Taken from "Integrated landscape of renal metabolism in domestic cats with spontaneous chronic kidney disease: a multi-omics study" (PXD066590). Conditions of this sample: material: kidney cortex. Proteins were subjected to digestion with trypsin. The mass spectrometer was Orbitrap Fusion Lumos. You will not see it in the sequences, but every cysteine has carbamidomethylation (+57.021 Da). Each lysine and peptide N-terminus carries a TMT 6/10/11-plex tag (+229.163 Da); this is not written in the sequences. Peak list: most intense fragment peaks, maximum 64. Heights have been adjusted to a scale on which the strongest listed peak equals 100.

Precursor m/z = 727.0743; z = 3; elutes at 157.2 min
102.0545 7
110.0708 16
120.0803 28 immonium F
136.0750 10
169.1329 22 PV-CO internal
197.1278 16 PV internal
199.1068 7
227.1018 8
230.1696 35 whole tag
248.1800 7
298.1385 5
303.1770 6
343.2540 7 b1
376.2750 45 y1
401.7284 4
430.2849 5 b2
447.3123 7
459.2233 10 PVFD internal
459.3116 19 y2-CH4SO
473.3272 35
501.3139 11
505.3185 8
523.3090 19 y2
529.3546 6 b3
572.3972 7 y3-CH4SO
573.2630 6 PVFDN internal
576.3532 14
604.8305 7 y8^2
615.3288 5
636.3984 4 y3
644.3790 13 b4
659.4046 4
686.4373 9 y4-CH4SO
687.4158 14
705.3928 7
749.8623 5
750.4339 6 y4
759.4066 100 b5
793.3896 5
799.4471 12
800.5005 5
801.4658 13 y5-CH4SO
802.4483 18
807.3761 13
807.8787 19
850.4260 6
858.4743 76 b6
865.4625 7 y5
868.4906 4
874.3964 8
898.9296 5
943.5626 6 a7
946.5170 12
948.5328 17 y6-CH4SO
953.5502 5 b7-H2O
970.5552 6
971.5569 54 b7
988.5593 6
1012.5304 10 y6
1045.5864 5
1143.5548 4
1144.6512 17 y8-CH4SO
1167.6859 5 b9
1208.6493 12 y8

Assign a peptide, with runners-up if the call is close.
ISVDDVLPVFDNLM[Oxidation]K - very strong
Likely interfering peptide: EFSAETFTFHADLCTLPEAEK/4 at m/z 726.12, with y2 505.3185, y3 576.3532, y4 705.3928, b5 793.3896, y5 802.4483